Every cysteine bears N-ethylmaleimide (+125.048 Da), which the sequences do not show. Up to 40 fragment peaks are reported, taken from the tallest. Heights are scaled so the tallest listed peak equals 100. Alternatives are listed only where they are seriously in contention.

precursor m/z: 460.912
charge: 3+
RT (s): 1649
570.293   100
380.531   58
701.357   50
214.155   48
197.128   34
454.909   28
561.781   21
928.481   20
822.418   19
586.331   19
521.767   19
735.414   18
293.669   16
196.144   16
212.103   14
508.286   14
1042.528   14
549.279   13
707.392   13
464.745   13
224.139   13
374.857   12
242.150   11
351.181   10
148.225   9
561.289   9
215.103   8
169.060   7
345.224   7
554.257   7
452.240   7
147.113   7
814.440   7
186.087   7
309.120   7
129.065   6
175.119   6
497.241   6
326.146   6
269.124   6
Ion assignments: y1 (147.113) | internal PN (212.103) | a2 (214.155) | b2-H2O (224.139) | b2 (242.150) | internal PNG (269.124) | y5++ (293.669) | internal PNGG (326.146) | y6++ (351.181) | y11+++ (380.531) | precursor-H2O+++ (454.909) | y9++ (464.745) | y10++ (521.767) | b6-H2O (549.279) | internal PNGGLN(+0.98) (554.257) | y11-H2O++ (561.289) | y11-NH3++ (561.781) | y11++ (570.293) | y5 (586.331) | y6 (701.357) | y7 (814.440) | y9 (928.481) | y10 (1042.528)
Ranked matches:
* QLPNGGLN(+0.98)GRPEK [0.99]
Mods: deamidation on N8
Elemental formula: C58H97N19O20
Matched intensity: 72%
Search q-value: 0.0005
Measured neutral mass: 1379.714 Da

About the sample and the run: Organisms in this study: Yarrowia lipolytica and Rhodotorula toruloides. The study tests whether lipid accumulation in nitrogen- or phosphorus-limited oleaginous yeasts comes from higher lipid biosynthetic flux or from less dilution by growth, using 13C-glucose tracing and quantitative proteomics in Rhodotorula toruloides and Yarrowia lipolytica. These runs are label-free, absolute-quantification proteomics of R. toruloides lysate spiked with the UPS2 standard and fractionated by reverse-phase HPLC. Experimental condition: strain: IFO0880; material: cells; method: label-free data-dependent acquisition, Orbitrap Fusion Lumos. Proteins were subjected to digestion with trypsin. Spectra were acquired by HCD fragmentation.